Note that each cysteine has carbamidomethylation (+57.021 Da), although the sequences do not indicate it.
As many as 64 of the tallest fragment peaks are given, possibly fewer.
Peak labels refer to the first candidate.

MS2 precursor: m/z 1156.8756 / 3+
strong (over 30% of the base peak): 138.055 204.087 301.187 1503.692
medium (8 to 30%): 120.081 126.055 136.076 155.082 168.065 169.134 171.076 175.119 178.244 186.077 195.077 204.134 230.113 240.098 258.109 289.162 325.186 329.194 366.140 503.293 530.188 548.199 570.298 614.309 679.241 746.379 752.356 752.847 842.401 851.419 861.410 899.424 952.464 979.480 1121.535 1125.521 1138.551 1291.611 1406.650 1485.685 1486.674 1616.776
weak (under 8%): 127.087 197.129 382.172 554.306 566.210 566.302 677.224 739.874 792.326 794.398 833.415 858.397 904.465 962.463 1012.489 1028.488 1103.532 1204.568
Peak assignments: 120.081 immonium F, 136.076 immonium Y, 204.134 y2, 230.113 a2, 240.098 b2-H2O, 258.109 b2, 301.187 y3, 325.186 internal PVQ, 833.415 y8, 858.397 y14-H2O++, 962.463 y9, 1028.488 b9, 1125.521 y10
Hits:
1. QEPVQFGEIGGHTQINYVQW(+31.99)YECGTTIPGK (confidence 30%)
2. another sequence or form (confidence 70%)
Neutral mass: 3467.605 Da

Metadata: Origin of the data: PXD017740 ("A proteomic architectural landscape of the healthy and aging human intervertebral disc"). The sample was obtained from Homo sapiens. Sample details: material: intervertebral disc; extract: 4M guanidine hydrochloride extract, tryptic peptides; fraction: high pH reversed-phase fraction 2. Cleavage enzyme: trypsin. Run on Orbitrap Fusion Lumos, fragmented with HCD.